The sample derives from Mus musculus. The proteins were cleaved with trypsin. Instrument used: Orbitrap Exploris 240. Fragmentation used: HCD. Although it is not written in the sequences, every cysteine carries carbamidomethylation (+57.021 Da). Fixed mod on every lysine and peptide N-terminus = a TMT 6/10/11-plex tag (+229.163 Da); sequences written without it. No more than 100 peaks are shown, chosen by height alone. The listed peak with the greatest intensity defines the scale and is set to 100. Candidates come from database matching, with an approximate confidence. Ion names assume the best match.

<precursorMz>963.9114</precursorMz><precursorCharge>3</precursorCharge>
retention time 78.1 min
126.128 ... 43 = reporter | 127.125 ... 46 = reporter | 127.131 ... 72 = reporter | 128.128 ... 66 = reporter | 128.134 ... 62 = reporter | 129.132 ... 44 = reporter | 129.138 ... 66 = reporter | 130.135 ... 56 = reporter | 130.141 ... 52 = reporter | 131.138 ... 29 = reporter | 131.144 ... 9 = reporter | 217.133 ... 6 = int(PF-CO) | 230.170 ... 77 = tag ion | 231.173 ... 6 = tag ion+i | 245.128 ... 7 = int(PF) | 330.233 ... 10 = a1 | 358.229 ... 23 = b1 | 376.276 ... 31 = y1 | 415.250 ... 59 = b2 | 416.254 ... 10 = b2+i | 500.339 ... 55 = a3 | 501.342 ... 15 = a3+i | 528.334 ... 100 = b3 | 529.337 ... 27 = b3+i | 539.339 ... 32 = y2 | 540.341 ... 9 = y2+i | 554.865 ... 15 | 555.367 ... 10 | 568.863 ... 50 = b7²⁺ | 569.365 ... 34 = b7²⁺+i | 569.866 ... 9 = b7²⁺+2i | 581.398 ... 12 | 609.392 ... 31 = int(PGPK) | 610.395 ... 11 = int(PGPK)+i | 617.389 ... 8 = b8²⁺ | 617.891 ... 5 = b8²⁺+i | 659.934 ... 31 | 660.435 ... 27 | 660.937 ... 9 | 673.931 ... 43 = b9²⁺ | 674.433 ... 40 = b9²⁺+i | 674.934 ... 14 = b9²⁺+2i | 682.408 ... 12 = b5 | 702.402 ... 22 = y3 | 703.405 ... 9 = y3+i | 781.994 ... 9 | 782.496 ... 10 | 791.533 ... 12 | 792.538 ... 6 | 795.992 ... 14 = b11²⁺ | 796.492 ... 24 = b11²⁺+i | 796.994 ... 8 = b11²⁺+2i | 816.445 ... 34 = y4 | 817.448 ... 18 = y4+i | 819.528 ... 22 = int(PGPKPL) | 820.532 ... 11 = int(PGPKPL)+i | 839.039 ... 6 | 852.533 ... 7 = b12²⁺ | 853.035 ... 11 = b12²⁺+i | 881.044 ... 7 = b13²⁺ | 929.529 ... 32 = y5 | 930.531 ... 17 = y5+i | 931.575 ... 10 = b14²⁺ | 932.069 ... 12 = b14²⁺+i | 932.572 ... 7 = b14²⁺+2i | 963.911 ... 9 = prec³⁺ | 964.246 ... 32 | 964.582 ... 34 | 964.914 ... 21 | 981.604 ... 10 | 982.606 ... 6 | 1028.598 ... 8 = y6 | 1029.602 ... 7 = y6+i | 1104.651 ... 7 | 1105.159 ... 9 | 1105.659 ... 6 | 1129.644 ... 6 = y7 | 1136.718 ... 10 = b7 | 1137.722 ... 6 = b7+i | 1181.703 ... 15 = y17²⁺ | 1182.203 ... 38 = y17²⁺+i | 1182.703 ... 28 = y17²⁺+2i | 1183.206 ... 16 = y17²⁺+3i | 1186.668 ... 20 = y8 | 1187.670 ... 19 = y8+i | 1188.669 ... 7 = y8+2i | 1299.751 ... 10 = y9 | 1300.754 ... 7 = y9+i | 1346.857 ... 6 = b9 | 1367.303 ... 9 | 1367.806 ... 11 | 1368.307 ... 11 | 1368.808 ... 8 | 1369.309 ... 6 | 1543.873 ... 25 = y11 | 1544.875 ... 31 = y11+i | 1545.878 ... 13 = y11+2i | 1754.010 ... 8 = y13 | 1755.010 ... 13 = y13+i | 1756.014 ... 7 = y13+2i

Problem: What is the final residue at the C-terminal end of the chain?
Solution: The residue is lysine (K).

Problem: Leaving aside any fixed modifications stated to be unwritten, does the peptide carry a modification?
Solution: None.

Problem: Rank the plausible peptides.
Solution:
- QGIPGPKPLPFLGTVLNYYK (confidence 99%)

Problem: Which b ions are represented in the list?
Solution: b1, b2, b3, b5, b7, b8, b9, b11, b12, b13 and b14.

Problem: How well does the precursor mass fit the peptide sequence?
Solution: The mass error is -0.4 ppm, as the calculated m/z is 963.9118.

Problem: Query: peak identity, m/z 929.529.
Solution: Ion: y5. m/z: 929.529. Corresponds to the last 5 residues (LNYYK), charge 1+.